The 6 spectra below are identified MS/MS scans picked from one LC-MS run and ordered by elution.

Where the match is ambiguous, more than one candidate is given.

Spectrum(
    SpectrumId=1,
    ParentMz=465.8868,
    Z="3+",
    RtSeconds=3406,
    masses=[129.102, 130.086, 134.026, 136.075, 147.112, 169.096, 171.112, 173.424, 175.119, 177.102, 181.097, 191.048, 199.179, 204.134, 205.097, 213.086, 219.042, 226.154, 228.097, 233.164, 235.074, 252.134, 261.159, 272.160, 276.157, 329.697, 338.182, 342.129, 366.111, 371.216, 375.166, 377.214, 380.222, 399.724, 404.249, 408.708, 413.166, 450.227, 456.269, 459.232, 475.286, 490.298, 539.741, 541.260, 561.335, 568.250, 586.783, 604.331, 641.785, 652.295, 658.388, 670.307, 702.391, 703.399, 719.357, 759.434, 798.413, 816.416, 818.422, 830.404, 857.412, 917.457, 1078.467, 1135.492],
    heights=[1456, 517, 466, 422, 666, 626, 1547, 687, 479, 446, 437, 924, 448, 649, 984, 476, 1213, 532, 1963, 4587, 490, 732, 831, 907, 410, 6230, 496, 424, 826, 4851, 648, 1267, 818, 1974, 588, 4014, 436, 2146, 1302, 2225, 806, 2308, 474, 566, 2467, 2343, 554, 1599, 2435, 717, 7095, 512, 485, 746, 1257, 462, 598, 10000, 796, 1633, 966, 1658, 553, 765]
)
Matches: {"IFGC[+58.0055]TPDEAKEK": "90%"}
From protein: ABC transporter, substrate-binding protein, family 3 (CLOSTASPAR_00467, C0CU18)
Peak labels:
147.112  y1
276.157  y2
404.249  y3
475.286  y4
604.331  y5
719.357  y6
816.416  y7
408.708  y7++
917.457  y8
459.232  y8++
1078.467  y9
539.741  y9++
1135.492  y10
568.250  y10++
641.785  y11++
261.159  b2
129.102  y1-H2O
130.086  y1-NH3
450.227  y8-H2O++
233.164  a2
177.102  FG-CO internal
191.048  GC[+58.0055]-CO internal
205.097  FG internal
213.086  PD internal
219.042  GC[+58.0055] internal
342.129  PDE internal
366.111  FGC[+58.0055] internal
413.166  PDEA internal
541.260  PDEAK internal
670.307  PDEAKE internal
Further peaks fit a co-eluting peptide: IGTPAITTR (2+), giving b2 171.112, y1 175.119, b3 272.160, y3 377.214, y4 490.298, y5 561.335, y6 658.388, y7 759.434

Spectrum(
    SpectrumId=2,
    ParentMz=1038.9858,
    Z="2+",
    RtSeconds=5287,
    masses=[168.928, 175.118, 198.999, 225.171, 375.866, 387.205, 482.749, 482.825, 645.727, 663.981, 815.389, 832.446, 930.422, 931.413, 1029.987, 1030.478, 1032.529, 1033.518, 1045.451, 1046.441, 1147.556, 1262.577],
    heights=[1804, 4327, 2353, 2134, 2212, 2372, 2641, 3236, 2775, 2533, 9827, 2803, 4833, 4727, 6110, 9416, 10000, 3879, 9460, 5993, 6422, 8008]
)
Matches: {"RTEEALDDDAESIITNER": "90%"}
Precursor error: -1.8 ppm
Bond coverage: 6 of 17
From protein: Ferrous iron transport protein B (feoB, C0CYG1)
Peak labels:
175.118  y1
832.446  y7
1032.529  y9
1147.556  y10
1262.577  y11
387.205  b3
815.389  b7
930.422  b8
1045.451  b9
1029.987  parent-H2O++
1030.478  parent-NH3++

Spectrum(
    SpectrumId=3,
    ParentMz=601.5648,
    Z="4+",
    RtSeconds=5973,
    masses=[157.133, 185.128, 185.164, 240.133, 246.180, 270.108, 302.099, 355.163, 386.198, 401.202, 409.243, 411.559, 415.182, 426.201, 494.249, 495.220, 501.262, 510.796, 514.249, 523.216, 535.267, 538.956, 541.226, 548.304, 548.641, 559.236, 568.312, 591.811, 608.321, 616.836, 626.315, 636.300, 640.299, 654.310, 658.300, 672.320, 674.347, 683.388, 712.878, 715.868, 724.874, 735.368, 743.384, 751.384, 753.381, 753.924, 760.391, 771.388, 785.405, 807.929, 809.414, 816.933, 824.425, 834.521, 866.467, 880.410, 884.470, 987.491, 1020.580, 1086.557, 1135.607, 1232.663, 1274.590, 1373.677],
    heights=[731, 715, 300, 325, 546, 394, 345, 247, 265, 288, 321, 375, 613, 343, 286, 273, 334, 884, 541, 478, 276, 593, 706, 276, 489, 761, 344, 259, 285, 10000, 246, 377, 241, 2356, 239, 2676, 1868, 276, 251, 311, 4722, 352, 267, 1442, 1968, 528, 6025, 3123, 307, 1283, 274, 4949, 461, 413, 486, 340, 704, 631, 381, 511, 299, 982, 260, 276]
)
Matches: {"EKDADLVLATDPDADRLGVYVK": "99%"}
Precursor error: -1.2 ppm
Bond coverage: 12 of 21
Peak labels:
246.180  y2
409.243  y3
834.521  y7
1020.580  y9
510.796  y9++
1135.607  y10
568.312  y10++
1232.663  y11
616.836  y11++
411.559  y11+++
674.347  y12++
724.874  y13++
760.391  y14++
816.933  y15++
866.467  y16++
559.236  b5
672.320  b6
771.388  b7
386.198  b7++
884.470  b8
548.304  y5-NH3
608.321  y11-NH3++
715.868  y13-H2O++
751.384  y14-H2O++
807.929  y15-H2O++
240.133  b2-H2O
355.163  b3-H2O
426.201  b4-H2O
541.226  b5-H2O
654.310  b6-H2O
753.381  b7-H2O
626.315  b12-NH3++
157.133  LA-CO internal
185.128  LA internal
302.099  DAD internal
401.202  LATD internal
415.182  DADL internal

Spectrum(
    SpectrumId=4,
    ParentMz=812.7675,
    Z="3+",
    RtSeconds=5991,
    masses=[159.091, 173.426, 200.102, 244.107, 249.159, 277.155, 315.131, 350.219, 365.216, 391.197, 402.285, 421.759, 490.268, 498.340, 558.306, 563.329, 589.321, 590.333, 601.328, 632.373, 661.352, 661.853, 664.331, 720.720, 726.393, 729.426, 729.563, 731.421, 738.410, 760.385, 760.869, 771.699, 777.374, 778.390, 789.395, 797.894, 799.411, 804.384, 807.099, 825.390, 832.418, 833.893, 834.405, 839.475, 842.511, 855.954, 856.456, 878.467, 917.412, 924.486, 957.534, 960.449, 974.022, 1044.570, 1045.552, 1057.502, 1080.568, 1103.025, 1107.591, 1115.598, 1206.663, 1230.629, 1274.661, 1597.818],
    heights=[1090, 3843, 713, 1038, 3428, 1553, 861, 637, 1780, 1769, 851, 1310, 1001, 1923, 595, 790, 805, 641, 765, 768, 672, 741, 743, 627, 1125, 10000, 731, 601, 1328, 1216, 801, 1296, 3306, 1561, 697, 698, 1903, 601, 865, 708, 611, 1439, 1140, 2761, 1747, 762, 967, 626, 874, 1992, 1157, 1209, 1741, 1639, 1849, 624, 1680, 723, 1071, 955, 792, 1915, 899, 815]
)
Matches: {"YINVVHLPNGVDASDLPTEVRK": "99%"}
Precursor error: -0.1 ppm
Bond coverage: 15 of 21
From protein: Choline-binding protein (ABID13_002363, A0ABV2FXH9)
Peak labels:
402.285  y3
632.373  y5
729.426  y6
365.216  y6++
842.511  y7
421.759  y7++
957.534  y8
1044.570  y9
1115.598  y10
558.306  y10++
1230.629  y11
1597.818  y15
799.411  y15++
855.954  y16++
924.486  y17++
974.022  y18++
1080.568  y20++
720.720  y20+++
277.155  b2
391.197  b3
490.268  b4
726.393  b6
839.475  b7
1107.591  b10
1206.663  b11
661.352  b12++
797.894  b15++
249.159  a2
807.099  parent-NH3+++
350.219  VHL internal
661.853  b12++ isotope
856.456  y16++ isotope

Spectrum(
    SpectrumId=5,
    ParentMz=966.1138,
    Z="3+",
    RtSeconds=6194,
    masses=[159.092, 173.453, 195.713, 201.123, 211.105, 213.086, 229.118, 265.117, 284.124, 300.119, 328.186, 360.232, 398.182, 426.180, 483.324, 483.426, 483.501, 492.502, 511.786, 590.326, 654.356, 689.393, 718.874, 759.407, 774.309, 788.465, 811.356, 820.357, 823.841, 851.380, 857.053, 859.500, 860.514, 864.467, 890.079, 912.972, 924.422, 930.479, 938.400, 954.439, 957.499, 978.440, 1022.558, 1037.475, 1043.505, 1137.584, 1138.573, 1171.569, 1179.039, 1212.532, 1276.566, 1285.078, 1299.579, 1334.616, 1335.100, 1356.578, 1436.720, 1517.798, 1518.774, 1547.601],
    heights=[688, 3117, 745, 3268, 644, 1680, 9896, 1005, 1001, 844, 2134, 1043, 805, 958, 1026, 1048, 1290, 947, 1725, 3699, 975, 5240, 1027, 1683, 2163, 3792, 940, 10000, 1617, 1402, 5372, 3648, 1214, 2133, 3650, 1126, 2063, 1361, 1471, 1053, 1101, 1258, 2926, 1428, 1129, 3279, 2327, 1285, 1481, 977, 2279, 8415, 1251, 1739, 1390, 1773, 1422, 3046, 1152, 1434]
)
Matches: {"VEVPDSWKNC[+58.0055]EDEGLDYAVVTEGRK": "90%"}
From protein: Pyruvate:ferredoxin (Flavodoxin) oxidoreductase (nifJ, A0ABV1D9L2)
Peak labels:
360.232  y3
590.326  y5
689.393  y6
788.465  y7
859.500  y8
1022.558  y9
511.786  y9++
1137.584  y10
654.356  y12++
1436.720  y13
718.874  y13++
978.440  y17++
1179.039  y20++
1285.078  y22++
857.053  y22+++
1334.616  y23++
890.079  y23+++
229.118  b2
328.186  b3
823.841  b14++
1276.566  y22-NH3++
211.105  b2-H2O
201.123  a2
213.086  PD internal
300.119  PDS internal
159.092  imm W

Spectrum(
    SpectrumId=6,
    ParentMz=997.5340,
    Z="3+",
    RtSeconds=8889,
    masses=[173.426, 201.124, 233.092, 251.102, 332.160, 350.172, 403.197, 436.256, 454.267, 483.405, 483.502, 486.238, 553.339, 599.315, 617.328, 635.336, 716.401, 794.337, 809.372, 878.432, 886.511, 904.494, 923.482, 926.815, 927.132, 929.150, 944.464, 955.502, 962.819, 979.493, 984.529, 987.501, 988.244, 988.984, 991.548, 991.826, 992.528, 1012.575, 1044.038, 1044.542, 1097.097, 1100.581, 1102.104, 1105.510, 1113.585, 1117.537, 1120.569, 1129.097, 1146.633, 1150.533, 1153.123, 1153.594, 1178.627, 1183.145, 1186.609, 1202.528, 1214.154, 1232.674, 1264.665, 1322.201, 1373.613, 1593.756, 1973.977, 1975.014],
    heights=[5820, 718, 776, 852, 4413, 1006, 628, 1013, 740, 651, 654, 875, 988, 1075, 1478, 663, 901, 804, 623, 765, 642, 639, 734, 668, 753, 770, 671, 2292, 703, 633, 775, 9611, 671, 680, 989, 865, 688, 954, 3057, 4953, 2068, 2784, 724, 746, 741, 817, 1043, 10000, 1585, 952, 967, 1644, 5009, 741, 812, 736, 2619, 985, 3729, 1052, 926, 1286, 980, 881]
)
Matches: {"YSVLTAVGLLPIAVSGADIDKLM[Oxidation]EGAASGR": "90%"}
Precursor error: +0.2 ppm
Bond coverage: 12 of 29
From protein: Glucose-6-phosphate isomerase (pgi, C0CUR2)
Peak labels:
794.337  y8
1150.533  y11
1593.756  y16
1973.977  y20
987.501  y20++
1044.038  y21++
1100.581  y22++
1129.097  y23++
1178.627  y24++
1214.154  y25++
1264.665  y26++
251.102  b2
350.172  b3
635.336  b6
955.502  y20-CH4SO++
1097.097  y23-CH4SO++
1120.569  y23-NH3++
1146.633  y24-CH4SO++
1232.674  y26-CH4SO++
233.092  b2-H2O
332.160  b3-H2O
617.328  b6-H2O
716.401  b7-H2O
886.511  b9-H2O
991.548  parent-H2O+++
1044.542  y21++ isotope

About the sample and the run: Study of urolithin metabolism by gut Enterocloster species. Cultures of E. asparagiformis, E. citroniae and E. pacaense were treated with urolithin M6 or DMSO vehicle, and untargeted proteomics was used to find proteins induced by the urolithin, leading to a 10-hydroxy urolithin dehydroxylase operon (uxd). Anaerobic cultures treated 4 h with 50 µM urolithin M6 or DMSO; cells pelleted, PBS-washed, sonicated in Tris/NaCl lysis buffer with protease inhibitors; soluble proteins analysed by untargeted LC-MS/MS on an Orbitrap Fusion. Conditions of this sample: material: cell lysate; treatment: vehicle (DMSO); time: 4 h. Digested with trypsin. Acquisition instrument: Orbitrap Fusion.